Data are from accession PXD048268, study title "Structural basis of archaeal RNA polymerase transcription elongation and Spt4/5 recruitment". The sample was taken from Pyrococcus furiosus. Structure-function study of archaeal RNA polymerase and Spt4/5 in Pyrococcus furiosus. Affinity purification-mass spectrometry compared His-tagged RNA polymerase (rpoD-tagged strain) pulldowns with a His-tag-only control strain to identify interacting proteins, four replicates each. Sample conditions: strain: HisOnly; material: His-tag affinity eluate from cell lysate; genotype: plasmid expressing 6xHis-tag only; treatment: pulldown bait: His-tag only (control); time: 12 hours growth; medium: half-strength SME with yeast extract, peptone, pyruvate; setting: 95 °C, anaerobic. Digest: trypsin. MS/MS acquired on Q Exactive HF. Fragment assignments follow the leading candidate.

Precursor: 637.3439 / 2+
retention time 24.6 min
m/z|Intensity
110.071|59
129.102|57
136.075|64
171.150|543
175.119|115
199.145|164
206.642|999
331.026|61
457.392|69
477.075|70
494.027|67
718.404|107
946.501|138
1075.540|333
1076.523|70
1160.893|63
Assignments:
- y(1) +R, 175.119
- y(6), 718.404
- y(8) +NN, 946.501
- y(9) +E, 1075.540
- b(2) +VV, 199.145
- a(2), 171.150
Peptide call: VVENNSETLLR
ID confidence: 0.90
Chemical formula: C53H92N16O20
Monoisotopic mass: 1272.6674 Da
Backbone bonds with an ion: 4 of 10
Organism: Pyrococcus furiosus